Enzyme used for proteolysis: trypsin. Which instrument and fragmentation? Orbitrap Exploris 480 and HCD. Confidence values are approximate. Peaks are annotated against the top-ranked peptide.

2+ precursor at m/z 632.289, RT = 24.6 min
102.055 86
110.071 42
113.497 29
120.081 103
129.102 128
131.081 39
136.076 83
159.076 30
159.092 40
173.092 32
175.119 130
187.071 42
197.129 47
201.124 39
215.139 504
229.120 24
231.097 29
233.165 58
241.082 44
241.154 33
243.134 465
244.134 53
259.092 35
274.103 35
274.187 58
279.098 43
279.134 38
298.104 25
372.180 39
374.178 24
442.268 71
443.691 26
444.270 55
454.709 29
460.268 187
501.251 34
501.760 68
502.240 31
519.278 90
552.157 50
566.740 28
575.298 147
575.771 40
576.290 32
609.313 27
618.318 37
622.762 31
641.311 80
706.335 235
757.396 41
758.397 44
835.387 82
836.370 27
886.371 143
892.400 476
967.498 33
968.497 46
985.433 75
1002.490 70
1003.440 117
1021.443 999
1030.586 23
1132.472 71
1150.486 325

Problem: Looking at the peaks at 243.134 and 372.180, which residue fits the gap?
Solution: The gap amounts to 129.046; the matching residue is glutamate (E) at residue mass 129.043.

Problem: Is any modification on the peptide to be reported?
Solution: No.

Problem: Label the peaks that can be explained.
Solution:
- y8+, 1021.44
- a2+, 215.14
- y7+, 892.40
- b2+, 243.13
- y9+, 1150.49
- y5+, 706.34
- y3+, 460.27
- y4+, 575.30
- y1+, 175.12
- y8-H2O+, 1003.44
- Imm-E, 102.06
- y6+, 835.39
- y9-H2O+, 1132.47
- y2+, 274.19
- int(EE-H2O), 241.08
- int(EG), 187.07
- Imm-W, 159.09
- b3+, 372.18
- int(EE), 259.09
- int(EG-CO), 159.08
- int(EE-CO), 231.10
- y9-H2O++, 566.74

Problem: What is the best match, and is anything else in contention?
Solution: IEEGEMDWVR (confident)

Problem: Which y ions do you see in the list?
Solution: y1, y2, y3, y4, y5, y6, y7, y8 and y9.

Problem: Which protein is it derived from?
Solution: DNA topoisomerase 1 (topA, A0A1M6EXT5, Desulfofundulus thermosubterraneus), residues 537 to 546.

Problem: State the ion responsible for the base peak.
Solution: Peak m/z 1021.443 -> y8+: the last 8 residues (EGEMDWVR), charge 1+.